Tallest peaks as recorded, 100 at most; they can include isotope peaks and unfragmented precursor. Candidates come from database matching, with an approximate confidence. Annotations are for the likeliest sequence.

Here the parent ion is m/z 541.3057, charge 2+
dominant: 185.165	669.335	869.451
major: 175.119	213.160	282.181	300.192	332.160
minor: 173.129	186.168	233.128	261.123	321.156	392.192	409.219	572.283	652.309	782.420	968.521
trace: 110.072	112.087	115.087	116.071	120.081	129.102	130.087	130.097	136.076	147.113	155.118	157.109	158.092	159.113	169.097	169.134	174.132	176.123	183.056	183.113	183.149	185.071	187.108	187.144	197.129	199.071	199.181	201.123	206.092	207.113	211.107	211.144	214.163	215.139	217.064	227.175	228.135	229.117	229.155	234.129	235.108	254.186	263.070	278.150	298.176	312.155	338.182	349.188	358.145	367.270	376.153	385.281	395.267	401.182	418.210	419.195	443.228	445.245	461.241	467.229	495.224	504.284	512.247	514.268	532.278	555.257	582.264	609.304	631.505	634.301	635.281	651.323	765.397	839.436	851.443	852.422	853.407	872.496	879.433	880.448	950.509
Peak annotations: 175.119: y1 +R, 338.182: y2 +Y, 409.219: y3 +A, 572.283: y4 +Y, 669.335: y5 +P, 782.420: y6 +L, 869.451: y7 +S, 968.521: y8 +V, 213.160: b2 +LV, 300.192: b3 +S, 157.109: y1-H2O, 158.092: y1-NH3, 321.156: y2-NH3, 392.192: y3-NH3, 555.257: y4-NH3, 652.309: y5-NH3, 765.397: y6-NH3, 851.443: y7-H2O, 852.422: y7-NH3, 950.509: y8-H2O, 282.181: b3-H2O, 395.267: b4-H2O, 185.165: a2, 159.113: VS-CO internal, 169.097: VS-H2O internal, 173.129: SL-CO internal, 183.113: SL-H2O internal, 183.149: LP-CO internal, 187.108: VS internal, 201.123: SL internal, 207.113: YA-CO internal, 211.144: LP internal, 233.128: PY-CO internal, 235.108: YA internal, 261.123: PY internal, 298.176: SLP internal, 332.160: PYA internal, 445.245: LPYA internal, 461.241: SLPY internal, 495.224: PYAY internal, 112.087: immonium R-NH3, 136.076: immonium Y, 174.132: SL-CO internal M+1, 176.123: y1 M+1, 186.168: a2 M+1, 214.163: b2 M+1, 234.129: PY-CO internal M+1
Peptide call: LVSLPYAYR, 0.99
Molecular formula: C52H80N12O13
Calculated monoisotopic mass: 1080.5968 Da
Intensity explained: 91%
Bond coverage: 8 of 8
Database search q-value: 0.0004
Neutral mass: 1080.597 Da

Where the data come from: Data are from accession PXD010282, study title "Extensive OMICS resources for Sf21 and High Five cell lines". Organisms in this study: Spodoptera frugiperda and Trichoplusia ni. Experimental condition: strain: Sf21; material: cells; extract: tryptic peptides, high pH reversed-phase prefractionated; method: MaxQuant Andromeda peak list, HCD FTMS. Protease for the digest: trypsin. Multiply charged fragments may be listed at their singly charged m/z, since the data were charge-deconvoluted.